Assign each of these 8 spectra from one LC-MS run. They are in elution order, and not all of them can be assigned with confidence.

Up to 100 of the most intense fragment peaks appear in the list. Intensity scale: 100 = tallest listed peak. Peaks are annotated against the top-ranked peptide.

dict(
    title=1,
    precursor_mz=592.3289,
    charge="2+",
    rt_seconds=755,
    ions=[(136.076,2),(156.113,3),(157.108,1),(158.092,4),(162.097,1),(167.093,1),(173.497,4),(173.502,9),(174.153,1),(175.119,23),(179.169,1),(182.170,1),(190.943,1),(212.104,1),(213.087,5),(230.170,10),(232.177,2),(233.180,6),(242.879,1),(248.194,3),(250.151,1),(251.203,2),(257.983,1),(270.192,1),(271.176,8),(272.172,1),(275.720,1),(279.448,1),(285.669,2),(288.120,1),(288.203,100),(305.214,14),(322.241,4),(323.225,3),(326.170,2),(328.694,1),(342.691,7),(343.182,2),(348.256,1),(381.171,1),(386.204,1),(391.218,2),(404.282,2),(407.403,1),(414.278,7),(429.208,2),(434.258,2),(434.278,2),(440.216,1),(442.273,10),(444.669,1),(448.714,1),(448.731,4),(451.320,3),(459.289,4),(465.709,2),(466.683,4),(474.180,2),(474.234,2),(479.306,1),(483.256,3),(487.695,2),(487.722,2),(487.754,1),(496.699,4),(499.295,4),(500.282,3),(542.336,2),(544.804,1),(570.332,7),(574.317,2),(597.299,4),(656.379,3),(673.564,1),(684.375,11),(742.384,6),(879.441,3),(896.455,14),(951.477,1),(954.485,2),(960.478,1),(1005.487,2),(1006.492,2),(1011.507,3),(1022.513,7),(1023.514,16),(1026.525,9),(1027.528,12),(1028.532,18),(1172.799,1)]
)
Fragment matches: 175.12 -> y1 +R; 288.20 -> y2 +L; 500.28 -> y4 +PD; 343.18 -> y6++ +AN; 742.38 -> y7 +G; 442.27 -> b1 +(tmtpro)-H; 499.30 -> b2 +G; 570.33 -> b3 +A; 684.38 -> b4 +N; 342.69 -> b4++; 391.22 -> b5++ +P; 896.46 -> b6 +D; 448.73 -> b6++; 157.11 -> y1-H2O; 158.09 -> y1-NH3; 270.19 -> y2-H2O; 271.18 -> y2-NH3; 386.20 -> y3-NH3; 483.26 -> y4-NH3; 597.30 -> y5-NH3; 440.22 -> b6-NH3++; 414.28 -> a1; 542.34 -> a3; 656.38 -> a4; 212.10 -> int. NP; 213.09 -> int. PD; 326.17 -> int. PDL; 305.21 -> intact tag
Match: (tmtpro)-HGANPDLR
Confidence: 85%
Organism: Rattus norvegicus

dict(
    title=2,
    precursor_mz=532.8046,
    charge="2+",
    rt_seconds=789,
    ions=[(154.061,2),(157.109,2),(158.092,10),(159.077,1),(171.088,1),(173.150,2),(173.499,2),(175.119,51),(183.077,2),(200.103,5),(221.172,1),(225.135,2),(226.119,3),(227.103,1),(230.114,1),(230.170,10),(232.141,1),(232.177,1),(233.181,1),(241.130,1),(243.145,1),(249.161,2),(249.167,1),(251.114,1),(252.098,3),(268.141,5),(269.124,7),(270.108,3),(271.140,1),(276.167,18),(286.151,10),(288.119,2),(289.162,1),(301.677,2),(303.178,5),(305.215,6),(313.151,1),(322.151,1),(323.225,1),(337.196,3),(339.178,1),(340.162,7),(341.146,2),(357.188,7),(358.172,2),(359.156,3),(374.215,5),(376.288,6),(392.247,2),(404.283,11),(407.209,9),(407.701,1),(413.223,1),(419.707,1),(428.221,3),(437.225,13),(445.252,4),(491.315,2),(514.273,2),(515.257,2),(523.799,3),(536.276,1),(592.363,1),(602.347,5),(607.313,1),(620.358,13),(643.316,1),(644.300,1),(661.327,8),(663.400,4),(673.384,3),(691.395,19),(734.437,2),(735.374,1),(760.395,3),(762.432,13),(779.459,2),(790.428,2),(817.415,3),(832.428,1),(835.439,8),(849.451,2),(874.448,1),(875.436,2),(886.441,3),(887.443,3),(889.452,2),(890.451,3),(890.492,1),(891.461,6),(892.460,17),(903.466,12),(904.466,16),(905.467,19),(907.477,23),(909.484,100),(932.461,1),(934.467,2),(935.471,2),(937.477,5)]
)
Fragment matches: 175.12 -> y1 +R; 303.18 -> y2 +Q; 374.22 -> y3 +A; 445.25 -> y4 +A; 661.33 -> y6 +ES; 404.28 -> b1 +(tmtpro)-V; 620.36 -> b3 +ES; 691.40 -> b4 +A; 762.43 -> b5 +A; 890.49 -> b6 +Q; 157.11 -> y1-H2O; 158.09 -> y1-NH3; 286.15 -> y2-NH3; 357.19 -> y3-NH3; 428.22 -> y4-NH3; 514.27 -> y5-H2O; 515.26 -> y5-NH3; 643.32 -> y6-H2O; 644.30 -> y6-NH3; 602.35 -> b3-H2O; 673.38 -> b4-H2O; 376.29 -> a1; 592.36 -> a3; 663.40 -> a4; 734.44 -> a5; 523.80 -> prec-H2O++; 230.11 -> int. SAA; 270.11 -> int. ESA-H2O; 271.14 -> int. AAQ; 288.12 -> int. ESA; 358.17 -> int. SAAQ; 359.16 -> int. ESAA; 305.22 -> intact tag
Match: (tmtpro)-VESAAQR
Confidence: 65%

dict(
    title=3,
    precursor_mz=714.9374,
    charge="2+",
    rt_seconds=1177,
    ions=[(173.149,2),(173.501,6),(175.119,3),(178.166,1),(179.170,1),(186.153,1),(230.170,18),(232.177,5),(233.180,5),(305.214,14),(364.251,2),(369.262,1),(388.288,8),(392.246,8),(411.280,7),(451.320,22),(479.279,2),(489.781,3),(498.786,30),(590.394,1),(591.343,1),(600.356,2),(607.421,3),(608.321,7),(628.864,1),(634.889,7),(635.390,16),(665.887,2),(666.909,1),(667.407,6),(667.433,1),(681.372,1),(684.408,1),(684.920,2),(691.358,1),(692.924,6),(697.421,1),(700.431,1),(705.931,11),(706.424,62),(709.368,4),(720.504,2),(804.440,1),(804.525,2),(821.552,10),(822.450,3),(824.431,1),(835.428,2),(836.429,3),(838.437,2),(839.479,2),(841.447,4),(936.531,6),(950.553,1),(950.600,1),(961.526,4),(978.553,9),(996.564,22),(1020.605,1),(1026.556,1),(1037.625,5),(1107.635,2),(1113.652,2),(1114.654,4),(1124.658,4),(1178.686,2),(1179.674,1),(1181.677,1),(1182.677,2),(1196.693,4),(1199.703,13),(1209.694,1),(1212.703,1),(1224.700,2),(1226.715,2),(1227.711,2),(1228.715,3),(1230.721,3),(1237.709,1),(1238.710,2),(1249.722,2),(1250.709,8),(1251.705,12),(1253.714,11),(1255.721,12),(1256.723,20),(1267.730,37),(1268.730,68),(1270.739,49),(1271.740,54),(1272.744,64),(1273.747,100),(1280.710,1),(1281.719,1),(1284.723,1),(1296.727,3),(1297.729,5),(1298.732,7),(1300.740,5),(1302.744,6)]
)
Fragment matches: 451.32 -> y1 +K(tmtpro); 607.42 -> y2 +R; 720.50 -> y3 +L; 821.55 -> y4 +T; 411.28 -> y4++; 950.60 -> y5 +E; 1037.63 -> y6 +S; 392.25 -> b1 +(tmtpro)-S; 479.28 -> b2 +S; 608.32 -> b3 +E; 709.37 -> b4 +T; 822.45 -> b5 +L; 978.55 -> b6 +R; 489.78 -> b6++; 590.39 -> y2-NH3; 804.53 -> y4-NH3; 1020.61 -> y6-NH3; 691.36 -> b4-H2O; 804.44 -> b5-H2O; 961.53 -> b6-NH3; 364.25 -> a1; 681.37 -> a4; 950.55 -> a6; 705.93 -> prec-H2O++; 706.42 -> prec-NH3++; 305.21 -> intact tag
Match: (tmtpro)-SSETLRK(tmtpro)
Confidence: 85%
Organism: Rattus norvegicus

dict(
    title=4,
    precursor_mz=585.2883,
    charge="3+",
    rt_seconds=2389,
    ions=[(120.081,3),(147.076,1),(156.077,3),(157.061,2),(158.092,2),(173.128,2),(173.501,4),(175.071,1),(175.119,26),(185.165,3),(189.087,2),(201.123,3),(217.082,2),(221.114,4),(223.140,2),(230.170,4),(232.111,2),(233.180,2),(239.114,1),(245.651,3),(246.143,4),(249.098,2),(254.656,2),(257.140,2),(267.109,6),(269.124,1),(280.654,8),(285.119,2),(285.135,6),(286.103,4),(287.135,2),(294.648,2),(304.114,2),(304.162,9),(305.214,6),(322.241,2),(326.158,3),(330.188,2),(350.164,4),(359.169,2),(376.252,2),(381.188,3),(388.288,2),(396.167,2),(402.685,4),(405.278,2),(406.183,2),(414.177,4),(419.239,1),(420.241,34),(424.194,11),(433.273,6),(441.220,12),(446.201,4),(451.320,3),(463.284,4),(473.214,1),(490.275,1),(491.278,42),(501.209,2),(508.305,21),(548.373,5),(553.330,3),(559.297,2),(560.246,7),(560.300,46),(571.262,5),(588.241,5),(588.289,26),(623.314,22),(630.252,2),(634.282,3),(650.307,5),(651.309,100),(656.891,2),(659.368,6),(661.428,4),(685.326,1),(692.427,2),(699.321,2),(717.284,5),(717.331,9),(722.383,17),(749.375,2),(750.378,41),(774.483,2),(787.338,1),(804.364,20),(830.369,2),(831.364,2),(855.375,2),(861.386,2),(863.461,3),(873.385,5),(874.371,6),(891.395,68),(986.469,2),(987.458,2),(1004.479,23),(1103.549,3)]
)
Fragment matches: 175.12 -> y1 +R; 304.16 -> y2 +E; 441.22 -> y3 +H; 221.11 -> y3++; 588.29 -> y4 +F; 294.65 -> y4++; 717.33 -> y5 +E; 359.17 -> y5++; 804.36 -> y6 +S; 402.69 -> y6++; 891.40 -> y7 +S; 446.20 -> y7++; 1004.48 -> y8 +I; 1103.55 -> y9 +V; 420.24 -> b1 +(tmtpro)-D; 491.28 -> b2 +A; 651.31 -> b3 +C(cam); 750.38 -> b4 +V; 863.46 -> b5 +I; 158.09 -> y1-NH3; 287.14 -> y2-NH3; 424.19 -> y3-NH3; 571.26 -> y4-NH3; 699.32 -> y5-H2O; 350.16 -> y5-H2O++; 787.34 -> y6-NH3; 873.39 -> y7-H2O; 874.37 -> y7-NH3; 986.47 -> y8-H2O; 987.46 -> y8-NH3; 463.28 -> a2; 623.31 -> a3; 722.38 -> a4; 147.08 -> int. SS-CO; 157.06 -> int. SS-H2O; 173.13 -> int. IS-CO; 175.07 -> int. SS; 189.09 -> int. SE-CO; 201.12 -> int. IS; 217.08 -> int. SE; 239.11 -> int. HE-CO; 249.10 -> int. HE-H2O; 257.14 -> int. FH-CO; 267.11 -> int. HE; 285.14 -> int. FH; 286.10 -> int. SSE-H2O; 304.11 -> int. SSE; 396.17 -> int. EFH-H2O; 414.18 -> int. EFH; 501.21 -> int. SEFH; 120.08 -> immonium F; 305.21 -> intact tag
Match: (tmtpro)-DAC(cam)VISSEFHER
Confidence: 99%
Organism: Rattus norvegicus

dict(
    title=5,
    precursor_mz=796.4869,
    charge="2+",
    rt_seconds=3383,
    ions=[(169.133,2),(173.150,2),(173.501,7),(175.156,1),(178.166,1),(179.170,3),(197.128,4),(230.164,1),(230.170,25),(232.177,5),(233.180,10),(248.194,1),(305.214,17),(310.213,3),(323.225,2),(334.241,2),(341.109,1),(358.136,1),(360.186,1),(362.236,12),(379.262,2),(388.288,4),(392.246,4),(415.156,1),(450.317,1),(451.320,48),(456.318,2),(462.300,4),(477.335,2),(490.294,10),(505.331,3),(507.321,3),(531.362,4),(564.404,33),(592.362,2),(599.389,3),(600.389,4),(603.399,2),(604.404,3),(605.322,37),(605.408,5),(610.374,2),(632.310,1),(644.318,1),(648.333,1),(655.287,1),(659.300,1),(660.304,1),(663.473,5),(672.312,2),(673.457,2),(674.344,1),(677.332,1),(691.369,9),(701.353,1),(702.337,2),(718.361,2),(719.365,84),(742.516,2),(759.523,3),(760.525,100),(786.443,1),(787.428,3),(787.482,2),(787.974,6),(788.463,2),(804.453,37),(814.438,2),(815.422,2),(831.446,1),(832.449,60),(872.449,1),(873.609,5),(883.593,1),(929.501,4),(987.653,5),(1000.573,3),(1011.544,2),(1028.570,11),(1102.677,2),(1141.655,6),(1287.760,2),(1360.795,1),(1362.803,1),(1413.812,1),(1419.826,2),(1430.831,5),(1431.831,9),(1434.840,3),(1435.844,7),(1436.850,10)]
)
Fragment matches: 451.32 -> y1 +K(tmtpro); 564.40 -> y2 +L; 663.47 -> y3 +V; 760.53 -> y4 +P; 362.24 -> b1 +(tmtpro)-G; 1141.66 -> b8; 742.52 -> y4-H2O; 334.24 -> a1; 787.48 -> prec-H2O++; 787.97 -> prec-NH3++; 169.13 -> int. PV-CO; 197.13 -> int. PV; 310.21 -> int. PVL; 305.21 -> intact tag
Match: (tmtpro)-GGRQEPVLK(tmtpro)
Confidence: 50%

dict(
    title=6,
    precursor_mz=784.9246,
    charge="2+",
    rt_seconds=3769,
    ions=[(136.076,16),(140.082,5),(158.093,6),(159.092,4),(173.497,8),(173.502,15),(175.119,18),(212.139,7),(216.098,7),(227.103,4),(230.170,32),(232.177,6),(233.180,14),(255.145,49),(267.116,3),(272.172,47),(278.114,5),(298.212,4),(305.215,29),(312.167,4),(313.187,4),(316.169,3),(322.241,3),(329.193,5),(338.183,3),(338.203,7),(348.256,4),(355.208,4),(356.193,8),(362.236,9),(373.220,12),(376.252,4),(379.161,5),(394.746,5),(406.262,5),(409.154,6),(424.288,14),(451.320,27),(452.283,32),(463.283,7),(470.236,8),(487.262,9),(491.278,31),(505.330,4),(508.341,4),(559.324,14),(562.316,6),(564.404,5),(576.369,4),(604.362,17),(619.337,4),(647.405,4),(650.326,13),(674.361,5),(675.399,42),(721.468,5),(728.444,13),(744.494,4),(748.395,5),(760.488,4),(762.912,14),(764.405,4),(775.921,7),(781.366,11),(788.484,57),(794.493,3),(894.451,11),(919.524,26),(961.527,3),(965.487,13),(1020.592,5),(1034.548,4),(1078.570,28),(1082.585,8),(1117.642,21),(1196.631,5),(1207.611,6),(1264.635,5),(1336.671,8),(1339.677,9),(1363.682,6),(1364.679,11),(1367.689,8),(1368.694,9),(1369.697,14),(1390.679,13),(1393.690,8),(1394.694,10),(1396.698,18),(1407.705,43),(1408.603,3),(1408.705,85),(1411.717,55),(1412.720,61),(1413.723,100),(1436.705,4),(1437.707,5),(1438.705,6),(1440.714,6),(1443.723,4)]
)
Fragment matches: 175.12 -> y1 +R; 781.37 -> y6; 894.45 -> y7 +L; 965.49 -> y8 +A; 1078.57 -> y9 +L; 1207.61 -> y10 +E; 362.24 -> b1 +(tmtpro)-G; 491.28 -> b2 +E; 604.36 -> b3 +L; 675.40 -> b4 +A; 788.48 -> b5 +L; 158.09 -> y1-NH3; 463.28 -> a2; 576.37 -> a3; 647.41 -> a4; 760.49 -> a5; 775.92 -> prec-H2O++; 305.22 -> intact tag
Match: (tmtpro)-GELALM(ox)M(ox)QLAR
Confidence: 15%
Alternative assignments: (tmtpro)-EGLALM(ox)M(ox)QLAR (15%)
Two adjacent residues could be the other way round.

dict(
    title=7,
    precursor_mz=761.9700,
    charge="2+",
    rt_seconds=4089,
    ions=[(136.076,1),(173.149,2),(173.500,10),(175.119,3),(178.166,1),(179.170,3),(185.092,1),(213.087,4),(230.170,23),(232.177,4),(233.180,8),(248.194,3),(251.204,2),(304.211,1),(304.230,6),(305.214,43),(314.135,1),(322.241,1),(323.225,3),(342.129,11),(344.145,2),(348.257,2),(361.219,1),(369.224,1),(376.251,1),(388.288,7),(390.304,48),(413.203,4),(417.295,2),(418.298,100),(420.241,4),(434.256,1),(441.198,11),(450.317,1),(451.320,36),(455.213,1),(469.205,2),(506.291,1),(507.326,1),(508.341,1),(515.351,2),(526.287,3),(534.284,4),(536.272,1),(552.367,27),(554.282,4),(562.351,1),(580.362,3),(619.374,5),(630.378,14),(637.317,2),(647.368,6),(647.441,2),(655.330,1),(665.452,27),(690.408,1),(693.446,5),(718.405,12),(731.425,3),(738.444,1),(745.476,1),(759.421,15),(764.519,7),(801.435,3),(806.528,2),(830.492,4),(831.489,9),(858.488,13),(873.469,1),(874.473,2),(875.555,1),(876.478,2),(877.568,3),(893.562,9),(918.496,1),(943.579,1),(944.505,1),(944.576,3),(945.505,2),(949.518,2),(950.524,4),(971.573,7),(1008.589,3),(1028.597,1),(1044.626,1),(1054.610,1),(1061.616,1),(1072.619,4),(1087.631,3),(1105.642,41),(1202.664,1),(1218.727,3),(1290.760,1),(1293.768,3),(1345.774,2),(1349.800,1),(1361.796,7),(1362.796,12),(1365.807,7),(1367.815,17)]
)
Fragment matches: 451.32 -> y1 +K(tmtpro); 580.36 -> y2 +E; 693.45 -> y3 +L; 893.56 -> y5 +TV; 1008.59 -> y6 +D; 1105.64 -> y7 +P; 418.30 -> b1 +(tmtpro)-L; 515.35 -> b2 +P; 630.38 -> b3 +D; 731.43 -> b4 +T; 830.49 -> b5 +V; 943.58 -> b6 +L; 1072.62 -> b7 +E; 562.35 -> y2-H2O; 875.56 -> y5-H2O; 1087.63 -> y7-H2O; 1054.61 -> b7-H2O; 390.30 -> a1; 1044.63 -> a7; 185.09 -> int. PD-CO; 213.09 -> int. PD; 314.14 -> int. PDT; 413.20 -> int. PDTV; 526.29 -> int. PDTVL; 655.33 -> int. PDTVLE; 305.21 -> intact tag
Match: (tmtpro)-LPDTVLEK(tmtpro)
Confidence: 99%
Organism: Rattus norvegicus

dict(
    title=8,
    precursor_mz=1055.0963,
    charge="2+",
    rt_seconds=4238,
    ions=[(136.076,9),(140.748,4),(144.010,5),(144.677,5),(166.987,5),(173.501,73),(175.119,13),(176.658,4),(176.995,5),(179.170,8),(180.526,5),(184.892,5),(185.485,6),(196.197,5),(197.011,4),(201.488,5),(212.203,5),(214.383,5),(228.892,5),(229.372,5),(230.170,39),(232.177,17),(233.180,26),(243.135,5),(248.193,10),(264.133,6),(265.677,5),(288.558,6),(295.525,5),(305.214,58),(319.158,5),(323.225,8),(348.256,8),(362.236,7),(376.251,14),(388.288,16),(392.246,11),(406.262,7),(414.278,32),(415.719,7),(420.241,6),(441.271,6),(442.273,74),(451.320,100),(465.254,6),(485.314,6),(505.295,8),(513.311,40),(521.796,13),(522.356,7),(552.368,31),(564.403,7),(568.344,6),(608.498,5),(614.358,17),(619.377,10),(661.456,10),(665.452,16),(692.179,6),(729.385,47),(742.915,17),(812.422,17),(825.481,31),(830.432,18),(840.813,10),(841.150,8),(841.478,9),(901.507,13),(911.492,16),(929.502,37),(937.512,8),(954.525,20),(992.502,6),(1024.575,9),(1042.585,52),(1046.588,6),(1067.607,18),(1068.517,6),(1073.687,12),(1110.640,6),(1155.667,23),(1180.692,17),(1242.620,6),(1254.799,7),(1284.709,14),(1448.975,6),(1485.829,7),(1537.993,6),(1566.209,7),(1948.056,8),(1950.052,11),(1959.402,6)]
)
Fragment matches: 451.32 -> y1 +K(tmtpro); 552.37 -> y2 +T; 665.45 -> y3 +L; 825.48 -> y4 +C(cam); 954.53 -> y5 +E; 1067.61 -> y6 +I; 1180.69 -> y7 +L; 442.27 -> b1 +(tmtpro)-H; 513.31 -> b2 +A; 614.36 -> b3 +T; 729.39 -> b4 +D; 830.43 -> b5 +T; 929.50 -> b6 +V; 465.25 -> b6++; 1042.59 -> b7 +L; 521.80 -> b7++; 1155.67 -> b8 +I; 1284.71 -> b9 +E; 812.42 -> b5-H2O; 911.49 -> b6-H2O; 1024.58 -> b7-H2O; 414.28 -> a1; 485.31 -> a2; 901.51 -> a6; 1046.59 -> prec-NH3++; 243.14 -> int. IE; 305.21 -> intact tag
Match: (tmtpro)-HATDTVLIEC(cam)LTK(tmtpro)
Confidence: 99%

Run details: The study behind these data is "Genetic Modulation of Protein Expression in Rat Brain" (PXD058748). The sample was obtained from Rattus norvegicus. Sample details: material: whole brain. Peptides were generated by digestion with trypsin. Instrument: Orbitrap Fusion, HCD.